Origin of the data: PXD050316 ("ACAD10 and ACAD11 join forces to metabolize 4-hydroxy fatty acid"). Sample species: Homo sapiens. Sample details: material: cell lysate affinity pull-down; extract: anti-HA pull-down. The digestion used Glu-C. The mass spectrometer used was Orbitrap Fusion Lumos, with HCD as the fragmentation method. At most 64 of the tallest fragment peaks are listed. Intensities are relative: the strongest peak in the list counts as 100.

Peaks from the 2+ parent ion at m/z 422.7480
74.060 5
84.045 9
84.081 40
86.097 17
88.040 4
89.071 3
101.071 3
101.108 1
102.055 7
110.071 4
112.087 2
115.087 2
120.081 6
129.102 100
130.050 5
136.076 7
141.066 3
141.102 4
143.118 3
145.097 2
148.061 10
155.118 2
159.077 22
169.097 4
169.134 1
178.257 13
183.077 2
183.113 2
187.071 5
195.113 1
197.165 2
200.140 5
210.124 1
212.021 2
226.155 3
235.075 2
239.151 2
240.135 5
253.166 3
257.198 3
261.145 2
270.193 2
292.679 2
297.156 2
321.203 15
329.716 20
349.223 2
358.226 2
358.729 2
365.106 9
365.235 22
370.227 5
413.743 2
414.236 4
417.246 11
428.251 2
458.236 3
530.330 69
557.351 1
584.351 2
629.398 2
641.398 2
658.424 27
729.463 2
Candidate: DAKLRLE
Confidence: 99%
Could also be: nothing close
PTMs: none
Molecular formula: C36H65N11O12
Precursor error: +0.0 ppm
Bond coverage: 6 of 6
Order taken from the database: none
Ions assigned: 148.06 = y_1, 261.15 = y_2, 417.25 = y_3, 530.33 = y_4, 658.42 = y_5, 329.72 = y_5^2+, 729.46 = y_6, 365.24 = y_6^2+, 187.07 = b_2, 428.25 = b_4, 584.35 = b_5, 292.68 = b_5^2+, 349.22 = b_6^2+, 130.05 = y_1-H2O, 641.40 = y_5-NH3, 321.20 = y_5-NH3^2+, 297.16 = b_3-H2O, 88.04 = a_1, 159.08 = a_2, 413.74 = precursor-H2O^2+, 414.24 = precursor-NH3^2+, 200.14 = int. AK, 270.19 = int. LR, 84.05 = imm(E-H2O), 84.08 = imm(K-NH3), 86.10 = imm(L/I), 101.11 = imm(K), 102.06 = imm(E), 112.09 = imm(R-NH3)